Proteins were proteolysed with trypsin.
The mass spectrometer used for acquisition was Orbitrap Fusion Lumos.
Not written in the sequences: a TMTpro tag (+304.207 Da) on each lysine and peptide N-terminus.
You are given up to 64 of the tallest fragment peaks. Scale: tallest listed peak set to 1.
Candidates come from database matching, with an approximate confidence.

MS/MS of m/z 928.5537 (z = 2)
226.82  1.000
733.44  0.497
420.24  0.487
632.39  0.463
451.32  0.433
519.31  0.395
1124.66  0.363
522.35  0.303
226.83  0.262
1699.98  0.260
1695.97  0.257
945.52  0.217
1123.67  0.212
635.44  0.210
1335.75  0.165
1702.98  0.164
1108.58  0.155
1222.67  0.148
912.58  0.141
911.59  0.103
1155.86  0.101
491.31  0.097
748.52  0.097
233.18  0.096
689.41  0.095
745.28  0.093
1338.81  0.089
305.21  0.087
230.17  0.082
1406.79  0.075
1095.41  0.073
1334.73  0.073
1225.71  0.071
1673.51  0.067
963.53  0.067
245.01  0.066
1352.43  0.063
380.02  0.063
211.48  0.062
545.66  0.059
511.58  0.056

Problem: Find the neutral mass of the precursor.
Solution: Take the m/z, subtract 1.00728, multiply what remains by 2, and you get 1855.093 Da.

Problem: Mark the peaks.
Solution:
305.21 tag ion
420.24 b1
451.32 y1
491.31 a2
519.31 b2
522.35 y2
632.39 b3
635.44 y3
733.44 b4
748.52 y4
911.59 y5
945.52 b6
1108.58 b7
1123.67 y7

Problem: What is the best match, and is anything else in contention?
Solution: DVLTPDYLLAK (0.99)

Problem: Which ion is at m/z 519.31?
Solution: m/z 519.31 corresponds to b2, i.e. the first 2 residues (DV), charge 1+.

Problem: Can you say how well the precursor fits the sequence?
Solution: We calculate m/z 928.5549, so the error is -1.3 ppm.

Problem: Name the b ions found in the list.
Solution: b1, b2, b3, b4, b6 and b7.

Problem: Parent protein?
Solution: Uncharacterized protein (Bd3438, Q6MHU8), residues 26 to 36.